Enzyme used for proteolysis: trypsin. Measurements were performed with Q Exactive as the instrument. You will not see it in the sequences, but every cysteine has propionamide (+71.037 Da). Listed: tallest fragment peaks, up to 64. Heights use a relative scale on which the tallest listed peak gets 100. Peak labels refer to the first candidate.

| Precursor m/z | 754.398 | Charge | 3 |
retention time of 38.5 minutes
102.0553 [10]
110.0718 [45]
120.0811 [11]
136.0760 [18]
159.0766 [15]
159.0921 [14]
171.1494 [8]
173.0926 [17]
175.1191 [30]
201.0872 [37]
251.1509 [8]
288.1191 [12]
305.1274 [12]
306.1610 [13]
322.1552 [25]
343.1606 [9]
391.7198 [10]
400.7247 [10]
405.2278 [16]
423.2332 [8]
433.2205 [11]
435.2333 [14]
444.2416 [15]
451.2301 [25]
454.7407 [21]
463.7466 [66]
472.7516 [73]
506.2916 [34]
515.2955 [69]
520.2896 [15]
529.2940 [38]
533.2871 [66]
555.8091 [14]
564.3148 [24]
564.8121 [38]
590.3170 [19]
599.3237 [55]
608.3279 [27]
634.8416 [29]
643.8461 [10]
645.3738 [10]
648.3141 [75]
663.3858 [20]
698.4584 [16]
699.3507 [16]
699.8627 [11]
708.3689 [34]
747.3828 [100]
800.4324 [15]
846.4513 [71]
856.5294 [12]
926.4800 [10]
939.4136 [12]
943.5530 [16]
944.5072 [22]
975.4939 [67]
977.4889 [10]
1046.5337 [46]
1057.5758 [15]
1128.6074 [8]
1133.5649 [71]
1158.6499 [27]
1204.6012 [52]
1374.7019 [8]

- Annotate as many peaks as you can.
  102.0553 (a1); 110.0718 (imm H); 159.0766 (int(AS)); 173.0926 (a2); 175.1191 (y1); 201.0872 (b2); 251.1509 (int(LH)); 288.1191 (int(SAE)); 306.1610 (y2); 343.1606 (int(VDQ)); 391.7198 (b7-H2O²⁺); 400.7247 (b7²⁺); 405.2278 (y3); 423.2332 (a4); 433.2205 (b4-H2O); 435.2333 (b8-H2O²⁺); 444.2416 (b8²⁺); 451.2301 (b4); 463.7466 (b9-H2O²⁺); 472.7516 (b9²⁺); 520.2896 (b10-H2O²⁺); 529.2940 (b10²⁺); 533.2871 (y4); 555.8091 (b11-H2O²⁺); 564.3148 (b5); 564.8121 (b11²⁺); 599.3237 (b12-H2O²⁺); 608.3279 (b12²⁺); 634.8416 (b13-H2O²⁺); 643.8461 (b13²⁺); 645.3738 (b6-H2O); 648.3141 (y5); 663.3858 (b6); 708.3689 (b14²⁺); 747.3828 (y6); 846.4513 (y7); 926.4800 (b9-H2O); 975.4939 (y8); 1046.5337 (y9); 1057.5758 (b10); 1128.6074 (b11); 1133.5649 (y10); 1204.6012 (y11); 1374.7019 (y13)

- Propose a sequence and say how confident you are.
  EALHIVHSGIASAEVVDQVMR
Assignment confidence: 99%
Probable second peptide in the scan: WYSQSGTPLLTVR [z=2] - 698.4584 (y6); 856.5294 (y8); 943.5530 (y9); 1158.6499 (y11)